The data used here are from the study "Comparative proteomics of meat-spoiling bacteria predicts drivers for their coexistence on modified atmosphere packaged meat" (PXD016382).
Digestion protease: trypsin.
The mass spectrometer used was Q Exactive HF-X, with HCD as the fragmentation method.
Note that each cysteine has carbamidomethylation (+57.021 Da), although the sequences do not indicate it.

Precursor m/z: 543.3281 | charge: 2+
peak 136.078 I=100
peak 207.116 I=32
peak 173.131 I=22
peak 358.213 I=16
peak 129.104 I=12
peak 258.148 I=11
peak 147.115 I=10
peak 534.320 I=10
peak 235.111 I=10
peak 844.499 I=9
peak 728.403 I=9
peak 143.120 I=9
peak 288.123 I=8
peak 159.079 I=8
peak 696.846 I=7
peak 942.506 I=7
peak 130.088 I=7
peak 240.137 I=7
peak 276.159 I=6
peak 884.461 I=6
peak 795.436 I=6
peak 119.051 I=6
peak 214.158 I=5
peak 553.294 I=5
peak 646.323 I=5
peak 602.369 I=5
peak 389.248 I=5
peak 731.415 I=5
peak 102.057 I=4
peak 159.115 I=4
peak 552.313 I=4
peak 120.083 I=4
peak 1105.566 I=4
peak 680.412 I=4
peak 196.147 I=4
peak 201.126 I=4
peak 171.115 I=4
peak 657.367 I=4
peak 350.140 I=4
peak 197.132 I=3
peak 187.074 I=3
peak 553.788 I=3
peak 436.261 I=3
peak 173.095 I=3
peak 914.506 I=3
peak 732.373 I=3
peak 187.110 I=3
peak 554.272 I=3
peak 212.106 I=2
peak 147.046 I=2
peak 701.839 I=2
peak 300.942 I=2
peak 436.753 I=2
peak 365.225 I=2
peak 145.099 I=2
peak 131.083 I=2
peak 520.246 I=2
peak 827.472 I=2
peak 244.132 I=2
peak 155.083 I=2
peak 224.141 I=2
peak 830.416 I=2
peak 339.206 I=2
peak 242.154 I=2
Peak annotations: 602.369: y5 | 731.415: y6 | 844.499: y7 | 242.154: b2 | 827.472: y7-NH3 | 224.141: b2-H2O | 214.158: a2 | 534.320: prec-H2O++ | 102.057: Imm-E
Interpretation: QILENVTLR
Estimated probability: 0.90
Alternatives: n/a
Theoretical neutral mass: 1084.6241 Da | Bonds covered: 3 of 8 | Source protein: Thiol reductant ABC exporter subunit CydC (cydC, A0AAW9JLA8) | Location: 377-385 | Neutral mass: 1084.642 Da
Looks chimeric with: GLSVADALPGGK [z=2] - 147.115: y1 | 171.115: b2 | 258.148: b3 | 358.213: y4 | 657.367: y7 | 728.403: y8 | 914.506: y10